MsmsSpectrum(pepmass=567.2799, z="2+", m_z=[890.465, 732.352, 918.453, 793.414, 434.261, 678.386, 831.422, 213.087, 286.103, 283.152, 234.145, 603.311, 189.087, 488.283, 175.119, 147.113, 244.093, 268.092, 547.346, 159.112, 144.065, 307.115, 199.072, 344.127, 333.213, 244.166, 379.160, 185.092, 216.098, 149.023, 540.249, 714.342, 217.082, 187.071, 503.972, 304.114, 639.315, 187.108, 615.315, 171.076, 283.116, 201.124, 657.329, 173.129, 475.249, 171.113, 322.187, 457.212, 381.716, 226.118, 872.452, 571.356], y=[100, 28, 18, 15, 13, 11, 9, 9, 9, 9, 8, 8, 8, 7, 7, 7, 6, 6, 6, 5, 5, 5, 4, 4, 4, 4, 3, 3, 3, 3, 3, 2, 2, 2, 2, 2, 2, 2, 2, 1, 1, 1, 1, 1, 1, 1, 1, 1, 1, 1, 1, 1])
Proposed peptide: GGEPDMLTVSK, firm
Modifications: none | Calculated monoisotopic mass: 1132.5434 Da | Precursor error: +1.6 ppm | Bonds covered: 8 of 10 | Precursor neutral mass: 1132.545 Da
Peak annotations: y1 = 147.113, internal VS-CO = 159.112, internal TV-CO = 173.129, internal PD-CO = 185.092, internal GE = 187.071, internal VS = 187.108, internal TV = 201.124, internal PD = 213.087, a3 = 216.098, y2 = 234.145, b3 = 244.093, y3 = 333.213, internal PDM = 344.127, y4 = 434.261, internal PDML = 457.212, y5 = 547.346, internal PDMLTV = 657.329, y6 = 678.386, y7 = 793.414, y8-H2O = 872.452, y8 = 890.465

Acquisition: Sample source (organism): Mus musculus. The study identifies RNA sequence elements in mouse 3′ UTRs that direct transcripts to neurites, using a massively parallel reporter assay in neuronal cell lines. Proteins binding the identified localization elements were found by pull-down with desthiobiotinylated RNA probes from lysates of differentiated CAD or N2a cells, followed by LC-MS/MS. Sample details: material: RNA pull-down eluate from differentiated neuronal cell lysate; extract: desthiobiotinylated RNA affinity purification. Protease: trypsin. For these measurements the instrument was Q Exactive HF. The peak lists were processed by MaxQuant, which moves fragments of known charge to their 1+ m/z.